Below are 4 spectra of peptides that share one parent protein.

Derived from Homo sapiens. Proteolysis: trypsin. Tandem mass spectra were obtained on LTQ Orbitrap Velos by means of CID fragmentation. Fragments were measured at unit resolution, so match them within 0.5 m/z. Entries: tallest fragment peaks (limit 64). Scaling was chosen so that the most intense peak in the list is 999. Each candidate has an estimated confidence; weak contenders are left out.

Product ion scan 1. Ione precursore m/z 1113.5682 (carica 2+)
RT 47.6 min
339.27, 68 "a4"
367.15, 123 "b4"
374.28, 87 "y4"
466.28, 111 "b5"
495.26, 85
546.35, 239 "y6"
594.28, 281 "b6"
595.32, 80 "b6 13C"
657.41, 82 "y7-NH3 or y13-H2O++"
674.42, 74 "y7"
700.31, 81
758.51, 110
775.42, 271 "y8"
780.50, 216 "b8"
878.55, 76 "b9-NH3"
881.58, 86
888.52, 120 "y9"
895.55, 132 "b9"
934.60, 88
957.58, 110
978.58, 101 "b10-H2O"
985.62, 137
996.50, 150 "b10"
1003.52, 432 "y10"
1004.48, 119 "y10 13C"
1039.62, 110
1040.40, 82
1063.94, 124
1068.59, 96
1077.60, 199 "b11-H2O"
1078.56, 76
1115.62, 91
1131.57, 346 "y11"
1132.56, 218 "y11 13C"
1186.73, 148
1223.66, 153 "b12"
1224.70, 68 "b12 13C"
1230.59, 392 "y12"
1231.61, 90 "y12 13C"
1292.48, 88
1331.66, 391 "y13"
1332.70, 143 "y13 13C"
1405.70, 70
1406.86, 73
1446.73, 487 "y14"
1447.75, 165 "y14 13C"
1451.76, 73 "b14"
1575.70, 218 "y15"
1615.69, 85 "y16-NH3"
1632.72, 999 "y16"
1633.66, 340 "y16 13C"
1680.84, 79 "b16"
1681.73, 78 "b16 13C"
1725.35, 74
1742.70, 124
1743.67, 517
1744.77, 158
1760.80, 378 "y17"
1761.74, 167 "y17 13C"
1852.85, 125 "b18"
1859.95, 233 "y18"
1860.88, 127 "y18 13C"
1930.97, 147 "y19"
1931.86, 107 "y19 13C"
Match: VPVAVQGEDTVQS(fo)LTQGDGVAK (probable, 90%)

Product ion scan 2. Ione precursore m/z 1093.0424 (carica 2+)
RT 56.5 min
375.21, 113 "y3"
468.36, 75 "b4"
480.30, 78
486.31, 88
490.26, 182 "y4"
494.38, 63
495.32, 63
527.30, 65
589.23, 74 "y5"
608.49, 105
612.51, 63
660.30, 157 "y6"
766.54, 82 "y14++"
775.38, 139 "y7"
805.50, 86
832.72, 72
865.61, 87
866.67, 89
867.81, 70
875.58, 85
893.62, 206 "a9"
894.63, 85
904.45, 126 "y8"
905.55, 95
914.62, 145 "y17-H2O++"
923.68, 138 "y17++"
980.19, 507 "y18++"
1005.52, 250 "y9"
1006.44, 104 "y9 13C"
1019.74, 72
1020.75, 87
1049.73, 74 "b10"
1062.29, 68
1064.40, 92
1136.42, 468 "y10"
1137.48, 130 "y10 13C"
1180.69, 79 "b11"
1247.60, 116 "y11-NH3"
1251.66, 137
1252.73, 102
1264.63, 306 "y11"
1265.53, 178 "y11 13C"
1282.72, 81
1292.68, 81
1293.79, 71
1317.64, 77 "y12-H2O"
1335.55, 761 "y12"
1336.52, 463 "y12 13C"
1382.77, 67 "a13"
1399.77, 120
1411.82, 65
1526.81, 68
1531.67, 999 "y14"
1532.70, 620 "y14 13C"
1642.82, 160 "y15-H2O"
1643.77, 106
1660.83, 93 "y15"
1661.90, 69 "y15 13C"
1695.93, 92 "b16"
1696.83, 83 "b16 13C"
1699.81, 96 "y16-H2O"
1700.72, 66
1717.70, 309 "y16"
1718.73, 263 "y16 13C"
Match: ILLQGT(fo)PVAQMTEDAVDAER (probable, 90%)

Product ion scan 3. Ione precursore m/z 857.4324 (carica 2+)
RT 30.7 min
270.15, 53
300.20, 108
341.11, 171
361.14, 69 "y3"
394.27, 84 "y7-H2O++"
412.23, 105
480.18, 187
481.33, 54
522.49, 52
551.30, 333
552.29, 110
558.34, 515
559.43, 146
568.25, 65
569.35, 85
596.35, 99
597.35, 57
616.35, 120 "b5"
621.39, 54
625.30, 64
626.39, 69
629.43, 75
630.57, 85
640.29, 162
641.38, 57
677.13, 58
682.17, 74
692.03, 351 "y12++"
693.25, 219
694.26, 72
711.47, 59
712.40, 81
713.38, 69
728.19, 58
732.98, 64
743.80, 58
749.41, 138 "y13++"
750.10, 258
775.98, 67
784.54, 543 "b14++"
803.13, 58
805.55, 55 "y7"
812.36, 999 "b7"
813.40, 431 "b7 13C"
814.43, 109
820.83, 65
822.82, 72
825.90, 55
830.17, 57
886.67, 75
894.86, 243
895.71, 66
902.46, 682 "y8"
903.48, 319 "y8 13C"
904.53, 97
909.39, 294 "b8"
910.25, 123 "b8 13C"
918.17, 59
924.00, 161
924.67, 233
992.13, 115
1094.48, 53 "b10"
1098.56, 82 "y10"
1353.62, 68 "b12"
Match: SEDRQPVPGQQMTLK (confident, 99%)

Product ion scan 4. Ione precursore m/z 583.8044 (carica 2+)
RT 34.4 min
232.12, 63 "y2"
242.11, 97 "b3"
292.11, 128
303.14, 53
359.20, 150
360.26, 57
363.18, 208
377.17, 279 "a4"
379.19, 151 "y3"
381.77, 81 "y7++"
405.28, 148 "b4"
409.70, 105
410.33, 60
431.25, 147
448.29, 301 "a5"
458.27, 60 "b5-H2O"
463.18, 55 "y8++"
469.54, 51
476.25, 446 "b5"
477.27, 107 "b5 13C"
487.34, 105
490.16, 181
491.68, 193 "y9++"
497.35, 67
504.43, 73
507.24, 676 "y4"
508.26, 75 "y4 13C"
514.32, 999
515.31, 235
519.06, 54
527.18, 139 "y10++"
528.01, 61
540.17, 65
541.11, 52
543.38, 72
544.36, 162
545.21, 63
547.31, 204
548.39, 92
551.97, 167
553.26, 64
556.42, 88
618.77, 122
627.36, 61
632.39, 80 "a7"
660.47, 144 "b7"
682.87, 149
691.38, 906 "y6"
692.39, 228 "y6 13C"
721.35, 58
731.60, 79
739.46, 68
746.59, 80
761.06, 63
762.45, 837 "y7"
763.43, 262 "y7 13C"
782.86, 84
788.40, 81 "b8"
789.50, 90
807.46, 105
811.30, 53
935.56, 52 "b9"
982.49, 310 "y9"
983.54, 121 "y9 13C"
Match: IAGYALAQM(ox)GR (confident, 99%)

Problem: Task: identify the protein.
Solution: Complement C3 (C3, P01024).